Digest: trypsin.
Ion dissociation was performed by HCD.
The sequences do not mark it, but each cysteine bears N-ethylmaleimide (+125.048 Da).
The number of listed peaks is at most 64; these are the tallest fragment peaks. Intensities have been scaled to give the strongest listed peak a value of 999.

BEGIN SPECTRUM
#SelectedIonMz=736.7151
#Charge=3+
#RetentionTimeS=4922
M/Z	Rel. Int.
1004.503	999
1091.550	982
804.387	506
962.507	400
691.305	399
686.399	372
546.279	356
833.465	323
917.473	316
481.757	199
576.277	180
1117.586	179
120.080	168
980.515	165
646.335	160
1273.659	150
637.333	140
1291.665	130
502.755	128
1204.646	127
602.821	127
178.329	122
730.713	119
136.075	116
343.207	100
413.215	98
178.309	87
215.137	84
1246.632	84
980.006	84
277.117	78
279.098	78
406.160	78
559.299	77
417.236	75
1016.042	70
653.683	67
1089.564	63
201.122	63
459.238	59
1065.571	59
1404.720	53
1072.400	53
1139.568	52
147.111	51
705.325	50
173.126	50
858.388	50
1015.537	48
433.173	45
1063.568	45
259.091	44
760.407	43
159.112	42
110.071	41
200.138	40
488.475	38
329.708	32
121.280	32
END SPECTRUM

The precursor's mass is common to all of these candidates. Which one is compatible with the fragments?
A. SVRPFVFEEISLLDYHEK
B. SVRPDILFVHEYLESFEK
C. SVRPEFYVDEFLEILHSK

A
Matched b and y fragment ions: 24 for A, 2 for B and 2 for C.

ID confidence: 99%
Peak annotations: 1004.503: y8 | 1091.550: b9 | 804.387: y6 | 962.507: b8 | 691.305: y5 | 686.399: b6 | 546.279: b9^2 | 833.465: b7 | 917.473: y7 | 481.757: b8^2 | 576.277: y4 | 1117.586: y9 | 120.080: imm(F) | 646.335: b11^2 | 1273.659: b11-H2O | 637.333: b11-H2O^2 | 1291.665: b11 | 502.755: y8^2 | 1204.646: b10 | 602.821: b10^2 | 730.713: p-H2O^3 | 136.075: imm(Y) | 343.207: b3 | 413.215: y3 | 1246.632: y10 | 277.117: internal-FE | 279.098: internal-DY | 406.160: internal-FEE | 559.299: y9^2 | 417.236: b7^2 | 201.122: internal-IS | 459.238: y7^2 | 147.111: y1 | 173.126: internal-IS-CO | 259.091: internal-EE | 159.112: a2 | 110.071: imm(H)